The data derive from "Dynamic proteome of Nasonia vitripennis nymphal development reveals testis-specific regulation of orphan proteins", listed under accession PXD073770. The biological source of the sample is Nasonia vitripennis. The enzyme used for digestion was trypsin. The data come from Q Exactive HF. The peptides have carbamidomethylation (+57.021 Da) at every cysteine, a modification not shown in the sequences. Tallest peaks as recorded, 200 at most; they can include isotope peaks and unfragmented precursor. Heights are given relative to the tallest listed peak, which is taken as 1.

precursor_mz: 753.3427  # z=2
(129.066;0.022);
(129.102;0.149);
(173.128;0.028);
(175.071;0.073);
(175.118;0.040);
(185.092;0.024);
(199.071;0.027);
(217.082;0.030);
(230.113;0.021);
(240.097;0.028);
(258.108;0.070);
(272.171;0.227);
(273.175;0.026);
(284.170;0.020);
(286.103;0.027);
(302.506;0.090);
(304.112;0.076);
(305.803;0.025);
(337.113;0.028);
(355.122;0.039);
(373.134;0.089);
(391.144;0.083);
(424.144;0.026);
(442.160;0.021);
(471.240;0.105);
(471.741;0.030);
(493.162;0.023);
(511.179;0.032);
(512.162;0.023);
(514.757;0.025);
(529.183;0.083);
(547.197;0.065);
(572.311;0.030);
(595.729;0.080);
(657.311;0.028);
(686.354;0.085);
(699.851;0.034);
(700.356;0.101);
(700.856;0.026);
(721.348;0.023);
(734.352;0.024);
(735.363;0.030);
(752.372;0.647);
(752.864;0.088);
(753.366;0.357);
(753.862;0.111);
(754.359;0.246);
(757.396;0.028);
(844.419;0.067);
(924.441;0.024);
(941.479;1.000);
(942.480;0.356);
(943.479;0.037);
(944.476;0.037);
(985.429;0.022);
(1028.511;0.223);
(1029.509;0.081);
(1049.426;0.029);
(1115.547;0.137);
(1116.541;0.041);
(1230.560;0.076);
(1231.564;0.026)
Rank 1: SSTDSSPSANSNVPR
Reliability: 0.99
Modified residues: none
Monoisotopic mass: 1504.6754 Da
Explained intensity: 57%
Bond coverage: 11 of 14
Precursor neutral mass: 1504.671 Da
Order taken from the database: S11-V13
Assignments: 175.07 (b2) | 175.12 (y1) | 185.09 (internal SP) | 199.07 (internal TD-H2O) | 217.08 (internal TD) | 258.11 (b3-H2O) | 272.17 (y2) | 273.18 (y2 iso1) | 286.10 (internal STD-H2O) | 304.11 (internal STD) | 373.13 (b4-H2O) | 391.14 (b4) | 471.24 (y9++) | 471.74 (y9++ iso1) | 514.76 (y10++) | 547.20 (b6-H2O) | 572.31 (y5) | 657.31 (y13-H2O++) | 686.35 (y6) | 757.40 (y7) | 844.42 (y8) | 924.44 (y9-NH3) | 941.48 (y9) | 942.48 (y9 iso1) | 943.48 (y9 iso2) | 944.48 (y9 iso3) | 1028.51 (y10) | 1029.51 (y10 iso1) | 1115.55 (y11) | 1116.54 (y11 iso1) | 1230.56 (y12) | 1231.56 (y12 iso1)